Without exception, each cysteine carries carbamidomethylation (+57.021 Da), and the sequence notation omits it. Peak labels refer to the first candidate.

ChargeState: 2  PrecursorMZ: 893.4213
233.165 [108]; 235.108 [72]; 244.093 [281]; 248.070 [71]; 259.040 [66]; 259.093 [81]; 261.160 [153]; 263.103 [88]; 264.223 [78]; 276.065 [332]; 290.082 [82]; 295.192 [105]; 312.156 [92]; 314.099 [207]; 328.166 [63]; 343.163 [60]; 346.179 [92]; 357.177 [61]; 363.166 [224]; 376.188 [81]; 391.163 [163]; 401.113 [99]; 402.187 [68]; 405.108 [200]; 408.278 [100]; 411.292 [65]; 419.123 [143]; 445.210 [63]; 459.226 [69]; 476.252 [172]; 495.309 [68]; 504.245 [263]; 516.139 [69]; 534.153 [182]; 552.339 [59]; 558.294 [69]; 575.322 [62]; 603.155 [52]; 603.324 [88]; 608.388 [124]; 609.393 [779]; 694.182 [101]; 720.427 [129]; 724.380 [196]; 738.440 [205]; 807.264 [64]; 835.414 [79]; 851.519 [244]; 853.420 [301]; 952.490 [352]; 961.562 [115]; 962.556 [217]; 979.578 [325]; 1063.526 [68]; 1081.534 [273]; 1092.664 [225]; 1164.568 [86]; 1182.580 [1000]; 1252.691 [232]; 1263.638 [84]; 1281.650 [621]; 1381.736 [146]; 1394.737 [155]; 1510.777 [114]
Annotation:
a2	248.070
y2	264.223
b2	276.065
internal PTF-H2O	328.166
internal PTF	346.179
internal CEE-H2O	401.113
b3	405.108
y3	411.292
internal CEE	419.123
y4-NH3	495.309
b4-H2O	516.139
b4	534.153
y5	609.393
b5	694.182
y6-H2O	720.427
y6	738.440
b6	807.264
y7	851.519
y8-H2O	961.562
y8-NH3	962.556
y8	979.578
y9	1092.664
y10	1252.691
y11	1381.736
y12	1510.777
Proposed peptide: DCEECIQLEPTFIK(+4), firm
Formula: C76H116[2H]4N18O27S2
Calculated mass: 1784.8263 Da
Mass error: +1.0 ppm
Intensity explained: 41%
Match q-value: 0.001
Observed mass: 1784.828 Da
Order taken from the database: D1-C2, P10-T11, I13-K14

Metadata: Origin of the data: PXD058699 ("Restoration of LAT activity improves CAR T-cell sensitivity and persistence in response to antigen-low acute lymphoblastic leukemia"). The origin of the sample is Homo sapiens. Sample conditions: strain: Jurkat (CD22BBz CAR clone) co-incubated with NALM6; material: cells; time: 15 min co-incubation; extract: phosphopeptides (TiO2 and Fe-NTA enrichment); fraction: high pH fraction 6. The digesting enzyme was trypsin. Spectra from Q Exactive HF-X, fragmentation method HCD.